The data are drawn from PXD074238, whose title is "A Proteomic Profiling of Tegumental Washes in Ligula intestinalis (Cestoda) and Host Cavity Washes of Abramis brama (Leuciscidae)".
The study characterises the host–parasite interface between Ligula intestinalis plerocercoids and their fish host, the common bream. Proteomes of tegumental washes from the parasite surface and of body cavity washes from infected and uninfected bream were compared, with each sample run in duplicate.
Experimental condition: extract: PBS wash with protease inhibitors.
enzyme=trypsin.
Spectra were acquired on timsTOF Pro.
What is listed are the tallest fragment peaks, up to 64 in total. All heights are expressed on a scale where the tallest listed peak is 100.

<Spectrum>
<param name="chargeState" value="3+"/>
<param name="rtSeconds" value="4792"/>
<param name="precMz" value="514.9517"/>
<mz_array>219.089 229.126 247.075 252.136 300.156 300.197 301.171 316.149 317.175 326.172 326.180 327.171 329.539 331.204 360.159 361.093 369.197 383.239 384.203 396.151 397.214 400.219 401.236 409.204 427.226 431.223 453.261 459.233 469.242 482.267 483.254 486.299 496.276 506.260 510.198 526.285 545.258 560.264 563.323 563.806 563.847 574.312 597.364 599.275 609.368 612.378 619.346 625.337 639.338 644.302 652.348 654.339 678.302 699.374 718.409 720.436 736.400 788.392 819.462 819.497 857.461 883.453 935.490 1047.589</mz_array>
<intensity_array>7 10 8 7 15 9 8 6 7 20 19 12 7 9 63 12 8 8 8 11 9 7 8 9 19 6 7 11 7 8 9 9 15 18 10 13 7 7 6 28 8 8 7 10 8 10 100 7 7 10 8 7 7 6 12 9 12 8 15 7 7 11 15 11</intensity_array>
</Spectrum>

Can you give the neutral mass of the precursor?
By the relation M = (m/z − 1.00728) × 3, M is 1541.833 Da.

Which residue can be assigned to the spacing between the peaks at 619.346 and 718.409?
The residue mass of valine (V) is 99.068, which matches the gap of 99.063.

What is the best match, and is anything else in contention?
  GELVPLDTVLDMIK (prob. 99%)

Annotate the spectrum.
506.260 y4+ | 619.346 y5+ +L | 718.409 y6+ +V | 819.462 y7+ +T | 1047.589 y9+ +LD | 300.156 b3+ +GEL | 496.276 b5+ +VP | 609.368 b6+ +L | 301.171 y5-H2O++ | 401.236 y7-H2O++ | 459.233 y8-NH3++ | 563.806 y10-H2O++ | 316.149 internal DTV | 326.172 internal PLD | 360.159 internal LDM | 526.285 internal PLDTV

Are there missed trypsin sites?
Zero missed sites.

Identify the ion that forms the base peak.
Ion y5+ is the peak at m/z 619.346: the last 5 residues (LDMIK), charge 1+.

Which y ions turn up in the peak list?
y4, y5, y6, y7 and y9.